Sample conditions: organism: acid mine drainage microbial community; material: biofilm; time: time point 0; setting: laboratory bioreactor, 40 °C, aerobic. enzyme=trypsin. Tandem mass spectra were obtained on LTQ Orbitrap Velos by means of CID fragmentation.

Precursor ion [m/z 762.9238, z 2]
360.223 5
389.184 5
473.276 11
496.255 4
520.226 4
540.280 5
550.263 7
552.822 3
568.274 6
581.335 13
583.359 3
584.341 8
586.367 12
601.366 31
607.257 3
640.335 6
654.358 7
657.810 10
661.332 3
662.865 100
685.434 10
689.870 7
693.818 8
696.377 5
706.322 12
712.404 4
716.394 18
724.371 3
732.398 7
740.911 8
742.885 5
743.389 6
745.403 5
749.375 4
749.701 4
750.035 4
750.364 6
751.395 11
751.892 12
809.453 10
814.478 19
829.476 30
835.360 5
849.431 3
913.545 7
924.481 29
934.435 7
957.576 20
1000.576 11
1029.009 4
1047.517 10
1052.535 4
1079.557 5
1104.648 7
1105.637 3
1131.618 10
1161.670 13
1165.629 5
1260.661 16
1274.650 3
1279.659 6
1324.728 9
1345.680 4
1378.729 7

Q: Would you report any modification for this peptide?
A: No, none to report.

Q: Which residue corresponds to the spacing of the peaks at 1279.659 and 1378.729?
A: The residue mass of valine (V) is 99.068, which matches the gap of 99.070.

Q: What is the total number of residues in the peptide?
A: Residue count: 13.

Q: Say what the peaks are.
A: {"y3 +NVK": 360.223, "y5 +QL": 601.366, "y6 +D": 716.394, "y7 +L": 829.476, "y8 +K": 957.576, "y9 +F": 1104.648, "y9++": 552.822, "y10 +G": 1161.670, "y10++": 581.335, "y11 +Y": 1324.728, "y11++": 662.865, "y12++ +V": 712.404, "b5": 568.274, "b6 +K": 696.377, "b7 +L": 809.453, "b8 +D": 924.481, "b9 +Q": 1052.535, "b10 +L": 1165.629, "b11 +N": 1279.659, "b11++": 640.335, "b12 +V": 1378.729, "b12++": 689.870, "y5-NH3": 584.341, "y11-NH3++": 654.358, "b5-H2O": 550.263, "a5": 540.280, "YGFK internal": 496.255}

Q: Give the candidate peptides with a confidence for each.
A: TVYGFKLDQLNVK (firm)

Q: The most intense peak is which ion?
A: Assignment for m/z 662.865: y11++, i.e. the last 11 residues (YGFKLDQLNVK), charge 2+.

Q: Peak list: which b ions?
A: b5, b6, b7, b8, b9, b10, b11 and b12.

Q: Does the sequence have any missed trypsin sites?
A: Number missed: 1, directly after K6.

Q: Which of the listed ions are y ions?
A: y3, y5, y6, y7, y8, y9, y10, y11 and y12.